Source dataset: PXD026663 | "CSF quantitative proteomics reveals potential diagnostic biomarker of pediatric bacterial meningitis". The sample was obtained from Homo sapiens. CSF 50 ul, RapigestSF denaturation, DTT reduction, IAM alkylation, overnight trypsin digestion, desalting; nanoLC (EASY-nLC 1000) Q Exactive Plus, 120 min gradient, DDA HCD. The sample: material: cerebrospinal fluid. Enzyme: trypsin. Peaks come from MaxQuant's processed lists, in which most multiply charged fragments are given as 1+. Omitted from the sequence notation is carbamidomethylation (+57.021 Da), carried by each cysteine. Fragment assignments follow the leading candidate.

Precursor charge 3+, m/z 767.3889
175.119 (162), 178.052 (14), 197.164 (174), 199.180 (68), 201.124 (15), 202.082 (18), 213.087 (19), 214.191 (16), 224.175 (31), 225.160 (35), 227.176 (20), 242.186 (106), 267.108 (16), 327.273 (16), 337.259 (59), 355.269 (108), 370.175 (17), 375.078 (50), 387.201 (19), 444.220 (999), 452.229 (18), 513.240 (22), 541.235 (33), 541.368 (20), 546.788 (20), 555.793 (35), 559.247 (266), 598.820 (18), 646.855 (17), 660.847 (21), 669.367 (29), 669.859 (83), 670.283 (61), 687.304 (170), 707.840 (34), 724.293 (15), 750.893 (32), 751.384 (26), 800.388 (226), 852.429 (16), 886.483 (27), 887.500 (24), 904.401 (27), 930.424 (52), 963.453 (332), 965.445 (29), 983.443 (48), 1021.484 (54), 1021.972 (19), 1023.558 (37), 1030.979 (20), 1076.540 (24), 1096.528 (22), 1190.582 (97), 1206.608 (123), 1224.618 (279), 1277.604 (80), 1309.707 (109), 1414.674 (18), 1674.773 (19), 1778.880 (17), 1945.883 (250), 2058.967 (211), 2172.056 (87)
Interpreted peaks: y1 at 175.119 | internal LI-CO at 199.180 | internal IS at 201.124 | internal SN at 202.082 | internal PD at 213.087 | a2 at 214.191 | b2-H2O at 224.175 | b2-NH3 at 225.160 | internal LI at 227.176 | b2 at 242.186 | internal EH at 267.108 | a3 at 327.273 | b3-H2O at 337.259 | b3 at 355.269 | y3-NH3 at 370.175 | y3 at 387.201 | y4 at 444.220 | y5-H2O at 541.235 | b5 at 541.368 | b10-H2O++ at 546.788 | b10++ at 555.793 | y5 at 559.247 | b12-NH3++ at 660.847 | y6-NH3 at 670.283 | y6 at 687.304 | y12++ at 707.840 | b13++ at 750.893 | y7 at 800.388 | b8 at 886.483 | y8 at 963.453 | y18-NH3++ at 1021.484 | b9 at 1023.558 | y9 at 1076.540 | y10 at 1190.582 | b11-H2O at 1206.608 | b11 at 1224.618 | y11 at 1277.604 | y12 at 1414.674 | y17 at 1945.883 | y18 at 2058.967 | y19 at 2172.056
ID: KLISVDTEHSNIYLQN[Deamidated]GPDR
Confidence in the match: 0.99
Chemical formula: C99H158N28O35
Precursor error: +0.2 ppm
Intensity explained: 83%
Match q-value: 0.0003